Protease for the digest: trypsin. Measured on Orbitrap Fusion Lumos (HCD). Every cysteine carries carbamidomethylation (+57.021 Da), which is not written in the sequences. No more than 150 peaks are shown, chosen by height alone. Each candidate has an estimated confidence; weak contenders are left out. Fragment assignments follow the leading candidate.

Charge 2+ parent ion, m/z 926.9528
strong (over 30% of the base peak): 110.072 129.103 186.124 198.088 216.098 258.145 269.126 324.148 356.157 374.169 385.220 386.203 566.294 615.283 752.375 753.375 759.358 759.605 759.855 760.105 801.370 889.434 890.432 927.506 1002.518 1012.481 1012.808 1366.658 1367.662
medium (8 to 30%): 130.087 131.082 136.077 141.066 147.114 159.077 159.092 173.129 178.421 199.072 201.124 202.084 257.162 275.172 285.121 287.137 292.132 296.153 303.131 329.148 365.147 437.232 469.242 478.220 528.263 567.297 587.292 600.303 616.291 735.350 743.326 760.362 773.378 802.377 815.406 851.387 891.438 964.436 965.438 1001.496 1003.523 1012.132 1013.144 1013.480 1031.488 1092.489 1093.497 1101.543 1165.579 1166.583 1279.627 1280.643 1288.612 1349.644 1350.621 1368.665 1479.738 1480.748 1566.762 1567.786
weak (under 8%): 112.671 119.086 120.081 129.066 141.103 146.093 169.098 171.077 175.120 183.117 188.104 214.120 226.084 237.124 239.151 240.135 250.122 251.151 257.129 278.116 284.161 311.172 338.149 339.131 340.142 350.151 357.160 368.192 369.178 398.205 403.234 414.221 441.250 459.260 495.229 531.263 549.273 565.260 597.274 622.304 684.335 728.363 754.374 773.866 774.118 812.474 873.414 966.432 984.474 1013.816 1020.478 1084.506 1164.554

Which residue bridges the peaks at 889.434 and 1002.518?
The gap amounts to 113.084; the matching residue is leucine or isoleucine (L/I) at residue mass 113.084.

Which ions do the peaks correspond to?
147.114 (y1); 275.172 (y2); 403.234 (y3); 566.294 (y4); 752.375 (y5); 889.434 (y6); 1002.518 (y7); 1165.579 (y8); 1279.627 (y9); 1366.658 (y10); 1479.738 (y11); 1566.762 (y12); 159.077 (b2); 287.137 (b3); 374.169 (b4); 851.387 (b8); 1101.543 (b10); 129.103 (y1-H2O); 130.087 (y1-NH3); 257.162 (y2-H2O); 258.145 (y2-NH3); 385.220 (y3-H2O); 386.203 (y3-NH3); 549.273 (y4-NH3); 735.350 (y5-NH3); 1349.644 (y10-NH3); 141.066 (b2-H2O); 269.126 (b3-H2O); 356.157 (b4-H2O); 469.242 (b5-H2O); 1084.506 (b10-NH3); 131.082 (a2); 173.129 (SI-CO internal); 188.104 (SQ-CO internal); 198.088 (SQ-H2O internal); 201.124 (SI internal); 202.084 (SN internal); 216.098 (SQ internal); 250.122 (NY-CO internal); 251.151 (LH internal); 278.116 (NY internal); 285.121 (SQS-H2O internal); 292.132 (YQ internal); 296.153 (HW-CO internal); 303.131 (SQS internal); 324.148 (HW internal); 350.151 (WY internal); 365.147 (SNY internal); 437.232 (LHW internal); 110.072 (immonium H); 136.077 (immonium Y); 159.092 (immonium W); 357.160 (b4-H2O M+1); 567.297 (y4 M+1); 753.375 (y5 M+1); 754.374 (y5 M+2); 890.432 (y6 M+1); 891.438 (y6 M+2); 1003.523 (y7 M+1); 1166.583 (y8 M+1); 1367.662 (y10 M+1); 1368.665 (y10 M+2); 1480.748 (y11 M+1)

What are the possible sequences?
#1 ASQSISNYLHWYQQK - 0.99

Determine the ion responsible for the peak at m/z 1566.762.
The annotation at m/z 1566.762 is y12, which stands for the last 12 residues (SISNYLHWYQQK), charge 1+.

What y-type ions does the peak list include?
y1, y2, y3, y4, y5, y6, y7, y8, y9, y10, y11 and y12.

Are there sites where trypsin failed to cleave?
None were missed.